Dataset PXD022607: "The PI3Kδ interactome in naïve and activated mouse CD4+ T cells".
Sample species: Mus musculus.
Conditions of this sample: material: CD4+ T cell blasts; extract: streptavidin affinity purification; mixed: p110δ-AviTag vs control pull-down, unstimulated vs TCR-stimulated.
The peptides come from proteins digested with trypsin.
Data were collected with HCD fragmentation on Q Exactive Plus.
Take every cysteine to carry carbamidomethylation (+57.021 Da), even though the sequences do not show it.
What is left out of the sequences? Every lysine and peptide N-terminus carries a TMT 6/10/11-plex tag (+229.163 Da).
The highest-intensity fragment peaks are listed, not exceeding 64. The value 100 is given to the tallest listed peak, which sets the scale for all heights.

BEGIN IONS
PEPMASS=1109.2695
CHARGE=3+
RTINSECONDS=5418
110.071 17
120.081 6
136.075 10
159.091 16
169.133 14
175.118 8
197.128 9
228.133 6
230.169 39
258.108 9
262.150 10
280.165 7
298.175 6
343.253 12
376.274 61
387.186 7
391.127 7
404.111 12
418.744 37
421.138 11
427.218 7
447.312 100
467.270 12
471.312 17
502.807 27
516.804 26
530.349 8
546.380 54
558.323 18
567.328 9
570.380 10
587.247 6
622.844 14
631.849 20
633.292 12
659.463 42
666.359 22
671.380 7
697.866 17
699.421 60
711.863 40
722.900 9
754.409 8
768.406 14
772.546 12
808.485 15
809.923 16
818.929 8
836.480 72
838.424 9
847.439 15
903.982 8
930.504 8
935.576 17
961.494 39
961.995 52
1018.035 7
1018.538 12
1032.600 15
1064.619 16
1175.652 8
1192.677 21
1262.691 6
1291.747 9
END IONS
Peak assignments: {"y1 +K": 376.274, "y2 +A": 447.312, "y3 +V": 546.380, "y4 +L": 659.463, "y5 +I": 772.546, "y6 +M[+31.9898]": 935.576, "y7 +E": 1064.619, "y8 +Q": 1192.677, "y9 +V": 1291.747, "b1 +L": 343.253, "b2 +Q": 471.312, "b3 +V": 570.380, "b4 +E": 699.421, "b5 +H": 836.480, "b5++": 418.744, "b6++ +P": 467.270, "b7 +V": 1032.600, "b7++": 516.804, "b8++ +T": 567.328, "b9 +E": 1262.691, "b9++": 631.849, "b10++ +C": 711.863, "b11++ +I": 768.406, "b12++ +T": 818.929, "b13++ +G": 847.439, "b14++ +L": 903.982, "b15++ +D": 961.494, "b16++ +L": 1018.035, "y8-NH3": 1175.652, "b8-H2O++": 558.323, "b9-H2O++": 622.844, "b12-H2O++": 809.923, "a5": 808.485, "internal-PV-CO": 169.133, "internal-PV": 197.128, "internal-QV": 228.133, "internal-QE": 258.108, "internal-PVT-H2O": 280.165, "internal-PVT": 298.175, "internal-TGLD": 387.186, "internal-TEC": 391.127, "internal-QEM[+31.9898]": 421.138, "internal-PVTE": 427.218, "internal-PVTEC": 587.247, "Imm-H": 110.071, "tag ion": 230.169, "b15++ 13C": 961.995, "b16++ 13C": 1018.538}
First choice: LQVEHPVTECITGLDLVQEM[+31.9898]ILVAK
Probability: 0.90
Could also be: n/a
Modified residues: dioxidation on M20 | Formula: C141[13C]8H251N33[15N]2O45S2 | Calculated monoisotopic mass: 3324.8079 Da | Intensity explained: 84% | Backbone bonds with an ion: 24 of 24 | Species: Mus musculus | Order not shown by the fragments: none